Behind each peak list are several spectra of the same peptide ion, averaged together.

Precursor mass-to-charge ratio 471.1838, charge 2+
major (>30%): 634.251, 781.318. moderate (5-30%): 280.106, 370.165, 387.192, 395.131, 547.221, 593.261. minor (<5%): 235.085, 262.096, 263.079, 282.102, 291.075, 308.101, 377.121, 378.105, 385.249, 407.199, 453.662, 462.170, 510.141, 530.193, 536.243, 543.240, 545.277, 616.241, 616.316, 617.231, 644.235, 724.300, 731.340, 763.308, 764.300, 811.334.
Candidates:
1. C(+57.02)FSC(+57.02)PDR (0.99)
Formula: C37H56N12O13S2
Calculated monoisotopic mass: 940.3531 Da
Matched intensity: 80%
Labelled peaks:
- 280.106: a_2
- 308.101: b_2
- 370.165: y_3-NH3
- 377.121: b_3-H2O
- 387.192: y_3
- 395.131: b_3
- 462.170: p-H2O^2
- 530.193: y_4-NH3
- 547.221: y_4
- 616.241: y_5-H2O
- 617.231: y_5-NH3
- 634.251: y_5
- 763.308: y_6-H2O
- 764.300: y_6-H2O 13C
- 781.318: y_6

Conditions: Organism(s): Zea mays. Ion dissociation was performed by CID.